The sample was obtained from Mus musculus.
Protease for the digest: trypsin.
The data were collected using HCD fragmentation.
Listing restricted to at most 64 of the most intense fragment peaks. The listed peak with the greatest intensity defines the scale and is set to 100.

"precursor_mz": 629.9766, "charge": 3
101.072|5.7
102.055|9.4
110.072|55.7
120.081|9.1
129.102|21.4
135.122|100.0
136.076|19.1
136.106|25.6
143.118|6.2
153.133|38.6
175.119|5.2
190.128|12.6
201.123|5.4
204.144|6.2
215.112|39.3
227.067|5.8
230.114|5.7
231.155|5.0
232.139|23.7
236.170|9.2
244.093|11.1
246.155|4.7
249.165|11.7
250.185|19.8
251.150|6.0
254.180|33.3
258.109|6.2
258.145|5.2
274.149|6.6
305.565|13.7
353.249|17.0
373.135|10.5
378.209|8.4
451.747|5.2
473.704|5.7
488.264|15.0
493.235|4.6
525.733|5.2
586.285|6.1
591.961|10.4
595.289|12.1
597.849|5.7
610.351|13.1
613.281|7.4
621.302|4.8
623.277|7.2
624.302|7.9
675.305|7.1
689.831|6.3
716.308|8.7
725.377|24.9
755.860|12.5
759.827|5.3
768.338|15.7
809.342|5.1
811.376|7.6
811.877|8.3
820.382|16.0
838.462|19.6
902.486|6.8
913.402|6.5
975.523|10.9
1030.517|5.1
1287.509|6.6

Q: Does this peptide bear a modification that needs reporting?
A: Yes, a heavy SILAC label on K2 and a heavy SILAC label on K16.

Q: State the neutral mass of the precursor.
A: A neutral mass of 1886.908 Da follows from (m/z − 1.00728) × 3.

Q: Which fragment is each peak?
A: 153.13 is y1+ +K[Label:13C(6)]; 254.18 is y2+ +T; 353.25 is y3+ +V; 610.35 is y6+ +AAD; 725.38 is y7+ +D; 838.46 is y8+ +L; 975.52 is y9+ +H; 488.26 is y9++; 755.86 is y13++; 820.38 is y14++ +E; 591.96 is y15+++ +K[Label:13C(6)]; 249.17 is b2+ +NK[Label:13C(6)]; 378.21 is b3+ +E; 493.24 is b4+ +D; 913.40 is b7+ +QYE; 525.73 is b8++ +H; 675.31 is b11++ +LDA; 768.34 is b13++ +AD; 135.12 is y1-H2O+; 136.11 is y1-NH3+; 236.17 is y2-H2O+; 689.83 is y12-NH3++; 811.38 is y14-H2O++; 231.16 is b2-H2O+; 232.14 is b2-NH3+; 759.83 is b13-NH3++; 624.30 is precursor-NH3+++; 201.12 is VT internal; 244.09 is DQ internal; 251.15 is HL internal; 258.11 is DAA internal; 373.14 is EDQ internal; 101.07 is imm. Q; 102.06 is imm. E; 110.07 is imm. H; 136.08 is imm. Y; 811.88 is y14-H2O++ 13C

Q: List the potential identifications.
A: NK[Label:13C(6)]EDQYEHLDAADVTK[Label:13C(6)] [0.99]